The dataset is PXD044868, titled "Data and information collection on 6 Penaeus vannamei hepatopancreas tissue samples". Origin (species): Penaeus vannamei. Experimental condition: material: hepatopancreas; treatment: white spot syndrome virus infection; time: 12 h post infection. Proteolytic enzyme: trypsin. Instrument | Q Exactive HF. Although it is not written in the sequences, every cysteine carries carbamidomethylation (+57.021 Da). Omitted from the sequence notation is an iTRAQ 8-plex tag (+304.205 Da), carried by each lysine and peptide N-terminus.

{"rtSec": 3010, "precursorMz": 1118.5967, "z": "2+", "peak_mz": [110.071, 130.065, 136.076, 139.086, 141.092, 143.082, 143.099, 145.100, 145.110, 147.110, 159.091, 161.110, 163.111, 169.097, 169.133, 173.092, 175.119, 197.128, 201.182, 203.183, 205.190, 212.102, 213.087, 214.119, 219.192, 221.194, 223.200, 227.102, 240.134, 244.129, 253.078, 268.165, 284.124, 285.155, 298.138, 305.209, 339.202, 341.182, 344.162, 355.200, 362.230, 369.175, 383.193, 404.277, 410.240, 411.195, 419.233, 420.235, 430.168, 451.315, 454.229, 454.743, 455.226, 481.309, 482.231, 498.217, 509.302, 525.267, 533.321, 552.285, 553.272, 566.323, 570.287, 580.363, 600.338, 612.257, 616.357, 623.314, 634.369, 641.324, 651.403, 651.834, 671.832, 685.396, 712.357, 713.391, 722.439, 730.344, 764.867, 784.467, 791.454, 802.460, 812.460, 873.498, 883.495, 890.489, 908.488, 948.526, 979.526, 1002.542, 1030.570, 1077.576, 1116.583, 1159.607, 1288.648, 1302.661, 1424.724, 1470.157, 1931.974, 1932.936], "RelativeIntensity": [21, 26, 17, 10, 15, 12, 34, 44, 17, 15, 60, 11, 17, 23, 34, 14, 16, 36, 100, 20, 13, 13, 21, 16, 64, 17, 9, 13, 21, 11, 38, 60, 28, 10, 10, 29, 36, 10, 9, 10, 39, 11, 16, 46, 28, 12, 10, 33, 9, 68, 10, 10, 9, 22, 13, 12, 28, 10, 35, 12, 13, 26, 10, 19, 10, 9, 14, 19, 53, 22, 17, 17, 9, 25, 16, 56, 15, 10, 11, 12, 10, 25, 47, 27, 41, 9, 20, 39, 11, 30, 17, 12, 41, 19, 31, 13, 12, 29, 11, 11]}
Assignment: GFGFVAFEEPEAAEK
Confidence in the match: 99%
Theoretical neutral mass: 2235.1673 Da
Share of listed intensity explained: 28%
Cleavages seen: 13 of 14
Neutral mass: 2235.179 Da
Order taken from the database: P10-E11
Ion assignments: 298.14 (internal-PEA), 362.23 (b1), 369.18 (internal-PEAA), 451.32 (y1), 481.31 (a2), 498.22 (internal-PEAAE), 509.30 (b2), 566.32 (b3), 580.36 (y2), 634.37 (y3-NH3), 651.40 (y3), 685.40 (a4), 713.39 (b4), 722.44 (y4), 784.47 (a5), 812.46 (b5), 883.50 (b6), 948.53 (y6), 1030.57 (b7), 1077.58 (y7), 1159.61 (b8), 1288.65 (b9), 1424.72 (y10)